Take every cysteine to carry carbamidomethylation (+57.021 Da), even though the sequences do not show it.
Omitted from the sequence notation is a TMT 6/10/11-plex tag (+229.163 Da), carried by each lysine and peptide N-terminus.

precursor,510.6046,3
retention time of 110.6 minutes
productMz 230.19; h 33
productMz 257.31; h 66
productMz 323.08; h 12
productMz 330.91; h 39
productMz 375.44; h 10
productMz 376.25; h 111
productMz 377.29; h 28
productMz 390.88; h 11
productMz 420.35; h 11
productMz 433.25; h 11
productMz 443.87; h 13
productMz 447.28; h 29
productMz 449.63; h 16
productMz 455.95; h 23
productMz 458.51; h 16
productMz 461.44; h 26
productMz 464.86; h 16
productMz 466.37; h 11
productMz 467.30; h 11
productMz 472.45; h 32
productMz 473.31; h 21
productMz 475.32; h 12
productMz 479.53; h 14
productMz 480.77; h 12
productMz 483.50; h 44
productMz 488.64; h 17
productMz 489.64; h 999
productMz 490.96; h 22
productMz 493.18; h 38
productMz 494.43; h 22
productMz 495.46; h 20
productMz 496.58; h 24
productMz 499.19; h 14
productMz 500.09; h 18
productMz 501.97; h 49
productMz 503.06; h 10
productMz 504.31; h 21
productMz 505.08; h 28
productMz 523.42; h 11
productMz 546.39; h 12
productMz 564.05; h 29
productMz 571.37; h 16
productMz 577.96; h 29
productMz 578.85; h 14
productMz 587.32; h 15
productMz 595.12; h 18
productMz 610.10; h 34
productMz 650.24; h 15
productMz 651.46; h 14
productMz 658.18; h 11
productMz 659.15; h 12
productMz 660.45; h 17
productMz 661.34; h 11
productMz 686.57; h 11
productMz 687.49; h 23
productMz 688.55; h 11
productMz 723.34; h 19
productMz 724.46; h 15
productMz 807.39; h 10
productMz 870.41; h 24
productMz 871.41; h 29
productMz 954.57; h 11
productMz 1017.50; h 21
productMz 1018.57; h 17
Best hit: M(+15.99)MTGGFFHK
Conf.: 0.85
Other possibilities: MM(+15.99)TGGFFHK, probability 0.15
Positional isomers that this scan does not fully resolve.
Chemical formula: C64[13C]8H110N14[15N]2O16S2; Calculated monoisotopic mass: 1528.7936 Da; Matched intensity: 13%; Bond coverage: 4 of 8; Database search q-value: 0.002; Protein match: 4-aminobutyrate aminotransferase, mitochondrial (Abat, P61922); Residues: 359-367
What each peak is under the best match:
| m/z | ion |
|---|---|
| 257.31 | y2^2 |
| 330.91 | y3^2 |
| 376.25 | y1 |
| 461.44 | y6^2 |
| 870.41 | b6 |
| 1017.50 | b7 |
| 1018.57 | b7+i |

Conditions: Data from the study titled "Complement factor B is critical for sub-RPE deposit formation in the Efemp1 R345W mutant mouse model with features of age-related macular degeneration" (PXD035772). Taxon: Mus musculus. The study tests whether alternative complement pathway factor B (Cfb) is needed for sub-RPE deposit formation in Efemp1 R345W knock-in mice, a model with features of age-related macular degeneration. Eye proteomes from aged mice of different genotypes were compared by TMT11 multiplexed quantitative proteomics. All runs are fractions of one pooled labelled sample. The peptides come from proteins digested with trypsin. Measured on Orbitrap Fusion Lumos (CID). Low-resolution MS/MS; allow 0.5 m/z on fragment masses.